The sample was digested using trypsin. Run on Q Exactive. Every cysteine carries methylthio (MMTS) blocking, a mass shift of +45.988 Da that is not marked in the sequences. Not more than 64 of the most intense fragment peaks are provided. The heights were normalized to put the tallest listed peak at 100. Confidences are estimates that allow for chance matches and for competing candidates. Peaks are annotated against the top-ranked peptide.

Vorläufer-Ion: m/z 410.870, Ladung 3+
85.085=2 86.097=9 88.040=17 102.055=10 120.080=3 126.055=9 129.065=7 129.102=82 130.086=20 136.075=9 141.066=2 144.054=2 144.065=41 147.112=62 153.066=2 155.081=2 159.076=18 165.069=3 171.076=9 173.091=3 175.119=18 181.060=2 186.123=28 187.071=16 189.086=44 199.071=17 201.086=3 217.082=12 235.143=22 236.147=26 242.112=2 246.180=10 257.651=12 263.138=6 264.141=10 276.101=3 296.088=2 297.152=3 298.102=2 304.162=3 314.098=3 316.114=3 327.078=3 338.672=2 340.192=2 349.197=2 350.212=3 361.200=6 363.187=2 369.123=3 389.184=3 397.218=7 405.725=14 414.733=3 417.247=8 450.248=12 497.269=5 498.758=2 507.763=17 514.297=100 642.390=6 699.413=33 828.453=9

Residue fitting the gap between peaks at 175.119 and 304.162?
The separation is 129.043, consistent with glutamate (E) at residue mass 129.043.

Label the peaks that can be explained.
y1: 175.119
y2: 304.162
y3: 417.247
y4: 514.297
y4++: 257.651
y5: 642.390
y6: 699.413
y6++: 350.212
y7: 828.453
y7++: 414.733
y8++: 450.248
y9++: 507.763
b2: 217.082
y4-NH3: 497.269
y7-H2O++: 405.725
y9-H2O++: 498.758
b2-H2O: 199.071
b3-H2O: 314.098
a1: 88.040
a2: 189.086
DA-CO internal: 159.076
AE-CO internal: 173.091
GK internal: 186.123
DA internal: 187.071
AE internal: 201.086
DAE-H2O internal: 298.102
DAE internal: 316.114
L/I immonium: 86.097
E immonium: 102.055

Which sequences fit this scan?
DTDAEGKPLER - very strong, 99%

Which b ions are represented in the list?
b2.